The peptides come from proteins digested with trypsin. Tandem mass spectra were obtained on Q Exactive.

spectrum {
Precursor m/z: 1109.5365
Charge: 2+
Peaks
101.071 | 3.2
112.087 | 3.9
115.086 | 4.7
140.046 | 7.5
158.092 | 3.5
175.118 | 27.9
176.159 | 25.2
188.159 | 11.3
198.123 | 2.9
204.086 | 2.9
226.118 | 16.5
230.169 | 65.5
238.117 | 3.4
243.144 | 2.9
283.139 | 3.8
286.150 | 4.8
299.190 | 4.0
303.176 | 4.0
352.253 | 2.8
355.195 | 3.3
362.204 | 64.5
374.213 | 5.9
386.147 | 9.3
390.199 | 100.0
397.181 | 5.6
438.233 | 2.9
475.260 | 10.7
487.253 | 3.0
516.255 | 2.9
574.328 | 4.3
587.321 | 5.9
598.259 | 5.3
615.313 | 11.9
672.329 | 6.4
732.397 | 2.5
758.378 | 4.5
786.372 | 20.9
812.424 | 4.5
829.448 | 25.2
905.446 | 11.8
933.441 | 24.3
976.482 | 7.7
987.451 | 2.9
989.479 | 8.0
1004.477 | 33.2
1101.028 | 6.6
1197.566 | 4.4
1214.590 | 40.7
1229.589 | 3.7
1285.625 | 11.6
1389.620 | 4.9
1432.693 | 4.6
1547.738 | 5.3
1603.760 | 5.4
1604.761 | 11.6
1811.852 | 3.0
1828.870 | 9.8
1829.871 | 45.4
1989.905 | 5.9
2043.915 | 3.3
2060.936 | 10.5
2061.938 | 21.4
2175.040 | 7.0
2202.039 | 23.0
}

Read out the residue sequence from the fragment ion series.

From precursor m/z 1109.5365 and charge 2+, the neutral mass comes to 2217.058 Da.

y ladder from the C-terminus, baseline water + proton = 19.018:
y1 175.118: +156.100 = R
y2 303.176: +128.058 = Q
y3 374.213: +71.037 = A
y4 475.260: +101.047 = T
y5 574.328: +99.068 = V
y7 732.397: +158.069 = a gap, perhaps A + S, or G + T
y8 829.448: +97.051 = P
y9 989.479: +160.031 = C(+57.02)
y11 1214.590: +225.111 = a gap, perhaps P + Q
y12 1285.625: +71.035 = A
y13 1432.693: +147.068 = F
y15 1603.760: +171.067 = a gap, perhaps G + N
y17 1828.870: +225.110 = a gap, perhaps P + Q
From the final y ion to the full peptide (MH+): 389.20 = C(+57.02) with the terminal +229.16

Take a proton (1.007) as the start and read the b series from the N-terminus:
b1 390.199: +389.192 = C(+57.02) with the terminal +229.16
b2 487.253: +97.054 = P
b3 615.313: +128.060 = Q
b4 672.329: +57.016 = G
b5 786.372: +114.043 = N
b6 933.441: +147.069 = F
b7 1004.477: +71.036 = A
b9 1229.589: +225.112 = a gap, perhaps P + Q
b10 1389.620: +160.031 = C(+57.02)

These singly charged ions give only part of the sequence: [TMT6plex]-C[Carbamidomethyl]PQGNFA[225.112 Da]C[Carbamidomethyl]P[158.069 Da]VTAQR.

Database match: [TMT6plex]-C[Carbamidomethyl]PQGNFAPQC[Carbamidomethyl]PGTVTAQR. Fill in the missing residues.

PQ weighs 225.111, for the gap of 225.112.
GT weighs 158.069, for the gap of 158.069.
Peptide mass: 2217.062 Da (calculated).

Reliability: 0.99
Labelled peaks: b1 at 390.199 | intact tag at 230.169 | a1 at 362.204 | y11 at 1214.590 | b7 at 1004.477 | y1 at 175.118 | y8 at 829.448 | b6 at 933.441 | b5 at 786.372 | PQ internal at 226.118 | b3 at 615.313 | a6 at 905.446 | y12 at 1285.625 | y4 at 475.260 | y17 at 1828.870 | PQC[Carbamidomethyl] internal at 386.147 | y9 at 989.479 | a7 at 976.482 | prec-17^2 at 1101.028 | b4 at 672.329 | y3 at 374.213 | PQGN internal at 397.181 | y15 at 1603.760 | b10 at 1389.620 | y2-17 at 286.150 | y13 at 1432.693 | y8-17 at 812.424 | a5 at 758.378 | y11-17 at 1197.566 | y5 at 574.328 | y2 at 303.176 | R-17 immonium at 112.087 | PQG internal at 283.139 | b9 at 1229.589 | y1-17 at 158.092 | PGTV internal at 355.195 | Q immonium at 101.071 | y17-17 at 1811.852 | b2 at 487.253 | b7-17 at 987.451 | PQ-28 internal at 198.123 | y7 at 732.397